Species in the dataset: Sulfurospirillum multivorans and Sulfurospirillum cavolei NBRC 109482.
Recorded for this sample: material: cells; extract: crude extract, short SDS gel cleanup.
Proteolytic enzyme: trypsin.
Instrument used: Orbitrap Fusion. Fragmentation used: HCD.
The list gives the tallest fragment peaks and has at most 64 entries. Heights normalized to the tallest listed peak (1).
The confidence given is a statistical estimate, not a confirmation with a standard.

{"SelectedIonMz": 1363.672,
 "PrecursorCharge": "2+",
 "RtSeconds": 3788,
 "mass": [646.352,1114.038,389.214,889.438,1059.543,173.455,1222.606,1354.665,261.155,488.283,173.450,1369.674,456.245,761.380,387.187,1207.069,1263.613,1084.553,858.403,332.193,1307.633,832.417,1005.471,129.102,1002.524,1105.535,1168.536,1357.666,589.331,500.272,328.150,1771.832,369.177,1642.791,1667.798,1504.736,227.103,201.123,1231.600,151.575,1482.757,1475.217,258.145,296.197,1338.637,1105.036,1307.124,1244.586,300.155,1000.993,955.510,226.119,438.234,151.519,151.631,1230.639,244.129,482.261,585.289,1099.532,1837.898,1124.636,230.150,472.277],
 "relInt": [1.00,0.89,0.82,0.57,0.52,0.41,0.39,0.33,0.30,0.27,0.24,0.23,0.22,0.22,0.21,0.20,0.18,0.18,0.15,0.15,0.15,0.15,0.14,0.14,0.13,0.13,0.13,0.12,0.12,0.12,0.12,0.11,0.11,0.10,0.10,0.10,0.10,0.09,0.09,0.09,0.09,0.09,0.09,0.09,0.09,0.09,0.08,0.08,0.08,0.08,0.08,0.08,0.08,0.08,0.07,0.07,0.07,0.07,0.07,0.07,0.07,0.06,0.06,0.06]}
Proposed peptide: ISLGEPETKEC(+57.02)LFYGLGADGTVGANK [0.99]
Modifications: carbamidomethylation on C11
Calculated monoisotopic mass: 2725.3269 Da
Matched intensity: 82%
Bonds covered: 21 of 25
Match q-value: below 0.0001
Protein match: Pyruvate-ferredoxin/flavodoxin oxidoreductase (por, A0AA86AQI5)
Taxon: Sulfurospirillum multivorans
Precursor neutral mass: 2725.329 Da
Residues the ladder does not order: G4-E5, P6-E7, T8-K9, N25-K26
Peak labels: y1-H2O 129.102, b2 201.123, internal EP 227.103, internal TK 230.150, y2-NH3 244.129, internal KE 258.145, y2 261.155, b3-H2O 296.197, internal LGE 300.155, internal PET 328.150, y3 332.193, internal SLGE 387.187, y4 389.214, internal PETK 456.245, a5 472.277, b5-H2O 482.261, y5 488.283, b5 500.272, internal PETKE 585.289, y6 589.331, y7 646.352, y8 761.380, y9 832.417, y10 889.438, b9 955.510, y19++ 1000.993, y11 1002.524, y12 1059.543, b10 1084.553, y21-H2O++ 1105.036, y21-NH3++ 1105.535, y21++ 1114.038, y23++ 1207.069, y13 1222.606, b11 1244.586, y24++ 1263.613, y25++ 1307.124, y25++ isotope 1307.633, prec-H2O++ 1354.665, b12 1357.666, y14 1369.674, y15 1482.757, b13 1504.736, y16 1642.791, b14 1667.798, y17 1771.832, b16 1837.898